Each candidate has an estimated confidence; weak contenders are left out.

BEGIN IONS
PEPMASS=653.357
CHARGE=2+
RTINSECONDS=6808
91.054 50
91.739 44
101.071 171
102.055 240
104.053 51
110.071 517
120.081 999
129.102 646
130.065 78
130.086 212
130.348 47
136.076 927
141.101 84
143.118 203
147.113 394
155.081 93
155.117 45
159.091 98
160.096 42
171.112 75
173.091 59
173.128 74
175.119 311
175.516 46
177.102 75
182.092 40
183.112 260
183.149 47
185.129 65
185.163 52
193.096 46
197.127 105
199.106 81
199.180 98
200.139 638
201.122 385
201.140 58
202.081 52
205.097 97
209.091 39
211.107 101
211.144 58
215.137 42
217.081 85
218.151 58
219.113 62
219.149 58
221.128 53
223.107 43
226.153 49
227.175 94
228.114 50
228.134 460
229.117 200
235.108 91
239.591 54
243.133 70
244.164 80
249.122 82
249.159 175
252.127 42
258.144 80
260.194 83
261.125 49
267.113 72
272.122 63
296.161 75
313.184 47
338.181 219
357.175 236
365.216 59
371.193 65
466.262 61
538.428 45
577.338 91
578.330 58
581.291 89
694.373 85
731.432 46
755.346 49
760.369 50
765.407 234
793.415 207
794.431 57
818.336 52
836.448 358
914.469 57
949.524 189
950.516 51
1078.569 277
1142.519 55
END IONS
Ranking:
* NLELAALDTFAK, probability 99%
Modifications: none | Formula: C59H96N14O19 | Calculated mass: 1304.6976 Da | Share of listed intensity explained: 46% | Backbone bonds with an ion: 10 of 11 | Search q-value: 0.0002 | Protein match: PLG (MEDL_60655, A0A8S3V2C5) | Organism: Mytilus edulis
Interpreted peaks:
147.11  y1 +K
218.15  y2 +A
365.22  y3 +F
466.26  y4 +T
581.29  y5 +D
694.37  y6 +L
765.41  y7 +A
836.45  y8 +A
949.52  y9 +L
1078.57  y10 +E
228.13  b2 +NL
357.18  b3 +E
129.10  y1-H2O
130.09  y1-NH3
201.12  y2-NH3
211.11  b2-NH3
200.14  a2
371.19  AALD internal
102.06  immonium E
120.08  immonium F
201.14  a2 M+1

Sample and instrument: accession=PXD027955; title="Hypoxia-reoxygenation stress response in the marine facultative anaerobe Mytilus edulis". Sample species: Mytilus edulis. The proteins were cleaved with trypsin. Tandem mass spectra were obtained on Q Exactive.